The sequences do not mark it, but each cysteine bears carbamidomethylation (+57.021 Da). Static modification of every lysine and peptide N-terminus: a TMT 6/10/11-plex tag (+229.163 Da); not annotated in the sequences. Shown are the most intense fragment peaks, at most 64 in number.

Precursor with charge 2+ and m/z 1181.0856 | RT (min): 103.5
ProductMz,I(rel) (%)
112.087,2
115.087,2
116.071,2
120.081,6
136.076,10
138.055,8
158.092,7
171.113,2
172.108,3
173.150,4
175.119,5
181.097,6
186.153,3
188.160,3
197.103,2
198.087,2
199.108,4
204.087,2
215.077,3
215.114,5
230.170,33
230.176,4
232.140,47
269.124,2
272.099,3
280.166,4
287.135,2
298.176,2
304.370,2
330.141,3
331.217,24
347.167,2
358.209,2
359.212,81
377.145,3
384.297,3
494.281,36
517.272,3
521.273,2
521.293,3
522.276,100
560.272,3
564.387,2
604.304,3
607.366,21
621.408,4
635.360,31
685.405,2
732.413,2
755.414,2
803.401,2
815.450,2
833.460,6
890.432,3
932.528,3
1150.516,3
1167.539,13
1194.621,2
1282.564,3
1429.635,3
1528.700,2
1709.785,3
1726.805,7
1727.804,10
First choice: EYIPTVFDNYSAQSAVDGR (99%)
Formula: C102[13C]4H158N25[15N]O35
Precursor error: +3.3 ppm
Intensity explained: 89%
Backbone bonds with an ion: 15 of 18
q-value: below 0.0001
Protein match: Rho-related GTP-binding protein RhoG (RHOG, P84095)
Observed mass: 2360.157 Da
Order not shown by the fragments: N9-Y10, A12-Q13, A15-V16
Peak assignments: 175.119 [y1], 232.140 [y2], 347.167 [y3], 517.272 [y5], 604.304 [y6], 803.401 [y8], 890.432 [y9], 1167.539 [y11], 1282.564 [y12], 1429.635 [y13], 1528.700 [y14], 1726.805 [y16], 359.212 [b1], 522.276 [b2], 635.360 [b3], 732.413 [b4], 833.460 [b5], 932.528 [b6], 1194.621 [b8], 158.092 [y1-NH3], 215.114 [y2-NH3], 330.141 [y3-NH3], 1150.516 [y11-NH3], 1709.785 [y16-NH3], 815.450 [b5-H2O], 331.217 [a1], 494.281 [a2], 607.366 [a3], 171.113 [int(AV)], 181.097 [int(PT-H2O)], 199.108 [int(PT)], 269.124 [int(SAQ-H2O)], 280.166 [int(PTV-H2O)], 287.135 [int(SAQ)], 298.176 [int(PTV)], 377.145 [int(FDN)], 560.272 [int(PTVFD)], 112.087 [imm(R-NH3)], 120.081 [imm(F)], 136.076 [imm(Y)], 230.170 [intact tag], 1727.804 [y16 isotope]

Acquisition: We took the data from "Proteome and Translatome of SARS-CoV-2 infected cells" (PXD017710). Sample species: Homo sapiens. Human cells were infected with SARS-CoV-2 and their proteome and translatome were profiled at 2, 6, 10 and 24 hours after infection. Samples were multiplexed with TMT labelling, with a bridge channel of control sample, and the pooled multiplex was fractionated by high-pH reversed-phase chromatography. The sample: run type: fraction series; material: cells; fraction: 3. Digested with trypsin. Run on Q Exactive HF, fragmented with HCD.